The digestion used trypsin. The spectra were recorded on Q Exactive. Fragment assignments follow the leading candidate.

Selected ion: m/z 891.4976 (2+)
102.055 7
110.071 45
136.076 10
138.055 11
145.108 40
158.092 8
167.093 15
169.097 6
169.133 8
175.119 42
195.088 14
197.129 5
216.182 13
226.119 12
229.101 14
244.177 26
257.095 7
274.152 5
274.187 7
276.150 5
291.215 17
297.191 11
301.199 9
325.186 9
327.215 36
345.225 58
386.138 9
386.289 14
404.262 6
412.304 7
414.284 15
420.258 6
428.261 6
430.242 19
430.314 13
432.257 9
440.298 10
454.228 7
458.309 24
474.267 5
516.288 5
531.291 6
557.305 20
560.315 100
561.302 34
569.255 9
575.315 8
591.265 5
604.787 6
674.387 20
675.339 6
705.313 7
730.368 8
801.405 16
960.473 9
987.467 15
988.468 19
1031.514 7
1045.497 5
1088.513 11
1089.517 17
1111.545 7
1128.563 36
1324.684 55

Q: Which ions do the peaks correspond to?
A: 102.055 -> imm(E); 145.108 -> tag ion; 158.092 -> y1-NH3; 169.097 -> internal PA; 169.133 -> internal PV-CO; 175.119 -> y1; 197.129 -> internal PV; 216.182 -> a1; 226.119 -> internal PAG; 244.177 -> b1; 274.187 -> y2; 325.186 -> internal VPAG; 327.215 -> b2-H2O; 345.225 -> b2; 430.314 -> a3; 440.298 -> b3-H2O; 454.228 -> internal PAGVE; 458.309 -> b3; 560.315 -> y5; 569.255 -> internal PAGVED; 675.339 -> y6; 960.473 -> y9; 1031.514 -> y10; 1111.545 -> y11-NH3; 1128.563 -> y11; 1324.684 -> y13

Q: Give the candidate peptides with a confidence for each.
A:
  [+144.1021]-VTIPVPAGVEDGQTVR (0.99)

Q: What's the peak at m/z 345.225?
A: m/z 345.225 is identified as b2, representing the first 2 residues (VT), charge 1+.

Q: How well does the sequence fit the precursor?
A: Theoretical m/z = 891.4975, thus error = +0.1 ppm.

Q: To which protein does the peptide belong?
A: DnaJ homolog subfamily A member 3, mitochondrial (Dnaja3, Q99M87), residues 304 to 319.